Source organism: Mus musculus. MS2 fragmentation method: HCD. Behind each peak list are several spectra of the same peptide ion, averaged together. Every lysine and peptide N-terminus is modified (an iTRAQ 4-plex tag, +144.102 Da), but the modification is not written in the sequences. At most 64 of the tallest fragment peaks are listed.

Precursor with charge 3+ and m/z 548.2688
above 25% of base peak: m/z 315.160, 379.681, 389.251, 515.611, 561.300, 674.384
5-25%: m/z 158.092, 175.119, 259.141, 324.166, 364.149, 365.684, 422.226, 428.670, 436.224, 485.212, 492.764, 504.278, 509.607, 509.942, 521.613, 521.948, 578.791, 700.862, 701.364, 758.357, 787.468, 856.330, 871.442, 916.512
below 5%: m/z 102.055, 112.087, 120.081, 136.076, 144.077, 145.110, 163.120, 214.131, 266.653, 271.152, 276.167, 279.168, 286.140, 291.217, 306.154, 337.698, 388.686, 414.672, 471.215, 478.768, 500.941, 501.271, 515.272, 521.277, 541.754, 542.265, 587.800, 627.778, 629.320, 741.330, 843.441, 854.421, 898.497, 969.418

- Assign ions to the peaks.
    515.611 p-98^3
  561.300 y5
  315.160 b5-98^2
  389.251 y3
  674.384 y6
  379.681 b6-98^2
  428.670 b6^2
  578.791 b10-98^2
  436.224 b7-98^2
  175.119 y1
  871.442 b7-98
  364.149 b5^2
  916.512 y8
  758.357 b6-98
  485.212 b7^2
  787.468 y7
  856.330 b6
  504.278 y4
  492.764 b8-98^2
  259.141 y2-17
  158.092 y1-17
  969.418 b7
  629.320 b5-98
  214.131 b3-98^2
  521.277 b9-98^2
  102.055 imm(E)
  286.140 int LGD
  112.087 imm(R-17)
  271.152 b2-98
  145.110 cleaved tag
  276.167 y2
  898.497 y8-18
  627.778 b10^2
  337.698 y6^2
  541.754 b8^2
  542.265 p-18^3

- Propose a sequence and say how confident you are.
  GS(+79.97)RSDELLGDLTR
Confidence: 0.90
Next best: GSRS(+79.97)DELLGDLTR 0.05
The doubt is over which residue is modified.

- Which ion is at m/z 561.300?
  m/z 561.300 is due to y5, that is, the last 5 residues (GDLTR), charge 1+.

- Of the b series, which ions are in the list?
  b5, b6, b7, b8 and b10.